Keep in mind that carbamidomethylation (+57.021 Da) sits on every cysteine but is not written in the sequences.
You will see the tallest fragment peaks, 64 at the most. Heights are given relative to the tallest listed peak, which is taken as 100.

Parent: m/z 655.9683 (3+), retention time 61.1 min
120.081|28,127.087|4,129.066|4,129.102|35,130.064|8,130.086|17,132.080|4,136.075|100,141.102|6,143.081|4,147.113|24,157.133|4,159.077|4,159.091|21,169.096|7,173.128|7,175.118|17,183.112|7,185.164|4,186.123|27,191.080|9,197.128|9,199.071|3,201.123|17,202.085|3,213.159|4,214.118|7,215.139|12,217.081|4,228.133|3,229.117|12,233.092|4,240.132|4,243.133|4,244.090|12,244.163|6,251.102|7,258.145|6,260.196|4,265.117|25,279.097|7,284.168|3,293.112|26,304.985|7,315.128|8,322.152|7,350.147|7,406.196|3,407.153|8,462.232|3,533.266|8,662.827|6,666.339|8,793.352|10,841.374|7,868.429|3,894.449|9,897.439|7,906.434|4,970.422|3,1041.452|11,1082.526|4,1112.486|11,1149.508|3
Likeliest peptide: YELVYWAAEDEGQQHK, probability 0.99
Calculated mass: 1964.8905 Da
Share of listed intensity explained: 45%
Cleavages seen: 8 of 15
Species: Mus musculus
Marked peaks:
120.081|28 (?),127.087|4 (?),129.066|4 (?),129.102|35 (y1-H2O),130.064|8 (?),130.086|17 (y1-NH3),132.080|4 (?),136.075|100 (imm. Y),141.102|6 (?),143.081|4 (?),147.113|24 (y1),157.133|4 (?),159.077|4 (?),159.091|21 (imm. W),169.096|7 (?),173.128|7 (?),175.118|17 (?),183.112|7 (?),185.164|4 (?),186.123|27 (?),191.080|9 (?),197.128|9 (?),199.071|3 (?),201.123|17 (?),202.085|3 (?),213.159|4 (?),214.118|7 (?),215.139|12 (?),217.081|4 (?),228.133|3 (?),229.117|12 (?),233.092|4 (?),240.132|4 (?),243.133|4 (?),244.090|12 (?),244.163|6 (?),251.102|7 (?),258.145|6 (?),260.196|4 (?),265.117|25 (a2),279.097|7 (?),284.168|3 (y2),293.112|26 (b2),304.985|7 (?),315.128|8 (int. EGQ),322.152|7 (?),350.147|7 (?),406.196|3 (b3),407.153|8 (?),462.232|3 (?),533.266|8 (?),662.827|6 (?),666.339|8 (?),793.352|10 (?),841.374|7 (y7),868.429|3 (?),894.449|9 (?),897.439|7 (?),906.434|4 (?),970.422|3 (y8),1041.452|11 (y9),1082.526|4 (?),1112.486|11 (y10),1149.508|3 (?)

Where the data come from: The biological material was derived from Mus musculus. Conditions of this sample: material: male germ cells; fraction: fraction 1. Enzyme used for proteolysis: trypsin. Run on Q Exactive HF, fragmented with HCD.